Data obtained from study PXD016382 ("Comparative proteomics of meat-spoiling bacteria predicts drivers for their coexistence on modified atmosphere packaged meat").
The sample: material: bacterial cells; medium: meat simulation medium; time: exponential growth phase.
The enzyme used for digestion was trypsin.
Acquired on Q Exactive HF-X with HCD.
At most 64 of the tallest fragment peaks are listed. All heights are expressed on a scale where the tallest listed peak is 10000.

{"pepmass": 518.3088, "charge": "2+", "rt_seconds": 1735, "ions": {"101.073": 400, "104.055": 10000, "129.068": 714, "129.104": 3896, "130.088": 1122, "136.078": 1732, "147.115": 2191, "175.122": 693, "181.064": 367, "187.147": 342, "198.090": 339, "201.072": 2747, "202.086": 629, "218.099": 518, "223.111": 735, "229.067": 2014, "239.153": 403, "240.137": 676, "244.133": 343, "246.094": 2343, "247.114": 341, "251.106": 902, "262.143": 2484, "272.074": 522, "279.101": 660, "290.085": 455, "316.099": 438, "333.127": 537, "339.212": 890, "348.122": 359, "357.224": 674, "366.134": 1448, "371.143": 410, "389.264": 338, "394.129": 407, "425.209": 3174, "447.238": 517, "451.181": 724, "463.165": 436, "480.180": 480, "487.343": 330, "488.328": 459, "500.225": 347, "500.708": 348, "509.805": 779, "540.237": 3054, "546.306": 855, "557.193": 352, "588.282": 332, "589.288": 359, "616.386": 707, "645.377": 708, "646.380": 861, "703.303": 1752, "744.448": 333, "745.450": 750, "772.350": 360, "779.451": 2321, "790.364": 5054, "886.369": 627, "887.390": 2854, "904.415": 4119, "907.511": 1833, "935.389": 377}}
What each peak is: imm Q = 101.073, imm Y = 136.078, y_1 = 175.122, b_2-H2O = 239.153, b_2-NH3 = 240.137, y_4 = 488.328, y_5 = 616.386, y_6 = 779.451, y_7 = 907.511
Proposed peptide: KQYQVLTR, probability 0.90
Modified residues: none; Calculated mass: 1034.5873 Da; Cleavages seen: 5 of 7; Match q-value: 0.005; Measured neutral mass: 1034.603 Da; Order not fixed by the main ion series: V5-T7
Apparently also in the isolation window: MNSYDYDK/2 at m/z 518.21, with y_1 = 147.115, b_2 = 246.094, y_2 = 262.143, b_3 = 333.127, y_3 = 425.209, y_4 = 540.237, y_5 = 703.303